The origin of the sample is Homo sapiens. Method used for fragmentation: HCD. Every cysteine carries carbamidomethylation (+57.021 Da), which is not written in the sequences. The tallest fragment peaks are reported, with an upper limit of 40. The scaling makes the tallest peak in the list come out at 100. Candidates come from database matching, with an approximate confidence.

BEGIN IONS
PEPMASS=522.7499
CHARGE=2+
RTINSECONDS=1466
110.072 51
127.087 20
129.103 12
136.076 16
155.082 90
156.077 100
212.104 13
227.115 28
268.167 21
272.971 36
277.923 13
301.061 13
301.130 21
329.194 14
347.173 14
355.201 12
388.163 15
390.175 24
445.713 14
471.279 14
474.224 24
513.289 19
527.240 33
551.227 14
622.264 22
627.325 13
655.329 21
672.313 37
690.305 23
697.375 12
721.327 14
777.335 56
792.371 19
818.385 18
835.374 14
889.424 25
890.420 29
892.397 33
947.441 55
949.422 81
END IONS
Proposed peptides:
  PGLSYHYAH | secure
Modified residues: none; Molecular formula: C49H65N13O13; Calculated mass: 1043.4825 Da; Explained intensity: 65%; Observed mass: 1043.485 Da
Explained peaks: 156.077 y1 +H, 227.115 y2 +A, 390.175 y3 +Y, 527.240 y4 +H, 690.305 y5 +Y, 777.335 y6 +S, 890.420 y7 +L, 445.713 y7^2+, 947.441 y8 +G, 474.224 y8^2+, 155.082 b2 +PG, 268.167 b3 +L, 355.201 b4 +S, 655.329 b6 +YH, 818.385 b7 +Y, 889.424 b8 +A, 127.087 a2, 627.325 a6, 301.130 internal-YH, 388.163 internal-SYH, 551.227 internal-SYHY, 110.072 H immonium, 136.076 Y immonium